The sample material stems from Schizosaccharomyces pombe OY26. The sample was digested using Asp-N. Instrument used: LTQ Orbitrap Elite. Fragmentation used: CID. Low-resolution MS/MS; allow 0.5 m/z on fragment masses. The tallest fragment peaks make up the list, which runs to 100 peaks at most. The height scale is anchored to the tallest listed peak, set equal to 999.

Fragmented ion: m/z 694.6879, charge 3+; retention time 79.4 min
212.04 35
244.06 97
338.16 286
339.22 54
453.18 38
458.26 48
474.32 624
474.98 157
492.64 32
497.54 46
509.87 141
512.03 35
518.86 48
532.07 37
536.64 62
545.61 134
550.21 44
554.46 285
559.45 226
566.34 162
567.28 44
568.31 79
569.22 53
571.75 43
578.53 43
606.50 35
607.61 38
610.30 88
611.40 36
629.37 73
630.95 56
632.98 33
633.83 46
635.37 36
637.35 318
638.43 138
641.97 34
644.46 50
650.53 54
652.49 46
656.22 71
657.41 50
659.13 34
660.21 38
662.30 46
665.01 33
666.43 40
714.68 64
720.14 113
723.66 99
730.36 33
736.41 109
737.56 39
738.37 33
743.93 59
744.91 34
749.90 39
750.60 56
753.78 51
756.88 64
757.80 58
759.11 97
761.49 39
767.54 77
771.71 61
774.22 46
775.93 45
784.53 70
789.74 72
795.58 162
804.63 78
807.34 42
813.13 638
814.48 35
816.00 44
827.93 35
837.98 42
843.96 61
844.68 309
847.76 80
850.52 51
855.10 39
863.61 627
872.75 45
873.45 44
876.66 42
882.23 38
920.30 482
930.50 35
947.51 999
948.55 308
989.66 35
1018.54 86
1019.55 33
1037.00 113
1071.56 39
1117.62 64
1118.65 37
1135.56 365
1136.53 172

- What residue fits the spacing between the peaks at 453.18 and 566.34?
  The separation is 113.16, consistent with leucine or isoleucine (L/I) at residue mass 113.08.

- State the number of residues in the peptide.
  Residue count: 18.

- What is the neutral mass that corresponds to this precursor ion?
  2081.042 Da, the result of (m/z minus 1.00728) times 3.

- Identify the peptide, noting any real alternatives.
  DQLTGEYKTVPNVAIDYR 99%

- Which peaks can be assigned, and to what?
  244.06 b2; 338.16 y2; 453.18 y3; 458.26 b4; 474.32 y8^2; 509.87 b9-H2O^2; 559.45 b10-H2O^2; 566.34 y4; 567.28 y4 M+1; 568.31 b10^2; 637.35 y5; 720.14 y12^2; 723.66 b13^2; 736.41 y6; 737.56 y6 M+1; 759.11 b14^2; 807.34 b7; 813.13 y14^2; 850.52 y7; 863.61 y15^2; 920.30 y16^2; 930.50 y8-NH3; 947.51 y8; 948.55 y8 M+1; 1018.54 b9-H2O; 1019.55 b9-H2O M+1; 1135.56 b10; 1136.53 b10 M+1

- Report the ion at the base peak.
  m/z 947.51 is identified as y8, representing the last 8 residues (PNVAIDYR), charge 1+.

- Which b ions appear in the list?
  b2, b4, b7, b10, b13 and b14.

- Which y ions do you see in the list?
  y2, y3, y4, y5, y6, y7, y8, y12, y14, y15 and y16.